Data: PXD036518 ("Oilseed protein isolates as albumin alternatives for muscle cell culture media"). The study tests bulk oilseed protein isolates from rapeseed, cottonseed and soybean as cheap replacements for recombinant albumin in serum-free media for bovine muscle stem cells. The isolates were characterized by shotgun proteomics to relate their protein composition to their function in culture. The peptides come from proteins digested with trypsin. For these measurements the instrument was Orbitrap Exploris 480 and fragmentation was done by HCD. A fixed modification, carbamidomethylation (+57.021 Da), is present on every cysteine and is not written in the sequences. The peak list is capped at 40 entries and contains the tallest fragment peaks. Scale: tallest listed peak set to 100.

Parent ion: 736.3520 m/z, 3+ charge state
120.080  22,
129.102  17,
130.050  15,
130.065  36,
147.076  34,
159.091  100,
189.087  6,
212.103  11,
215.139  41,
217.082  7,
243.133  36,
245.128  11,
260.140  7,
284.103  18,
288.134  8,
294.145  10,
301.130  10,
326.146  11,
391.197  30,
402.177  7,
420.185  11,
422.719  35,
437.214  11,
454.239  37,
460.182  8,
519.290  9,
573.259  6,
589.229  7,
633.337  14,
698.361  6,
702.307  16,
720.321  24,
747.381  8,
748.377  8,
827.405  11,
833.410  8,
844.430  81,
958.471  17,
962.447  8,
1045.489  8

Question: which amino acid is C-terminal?
Q = glutamine.

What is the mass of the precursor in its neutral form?
Take the m/z, subtract 1.00728, multiply what remains by 3, and you get 2206.034 Da.

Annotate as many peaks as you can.
147.076 is y1 +Q, 294.145 is y2 +F, 391.197 is y3 +P, 519.290 is y4 +K, 633.337 is y5 +N, 747.381 is y6 +N, 844.430 is y7 +P, 422.719 is y7++, 958.471 is y8 +N, 243.133 is b2 +IE, 573.259 is b6, 720.321 is b7 +F, 833.410 is b8 +I, 962.447 is b9 +E, 130.050 is y1-NH3, 827.405 is y7-NH3, 702.307 is b7-H2O, 1045.489 is b10-H2O, 215.139 is a2, 189.087 is internal ES-CO, 212.103 is internal NP, 217.082 is internal ES, 245.128 is internal PF, 260.140 is internal TW-CO, 288.134 is internal TW, 301.130 is internal WN, 326.146 is internal NPN, 402.177 is internal TWN, 454.239 is internal PNNK, 698.361 is internal PNNKPF, 120.080 is imm F, 159.091 is imm W

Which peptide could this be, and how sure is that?
IESEGGFIETWNPNNKPFQ 99%

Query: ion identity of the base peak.
The ion imm W gives the peak at m/z 159.091; it corresponds to the immonium ion of tryptophan.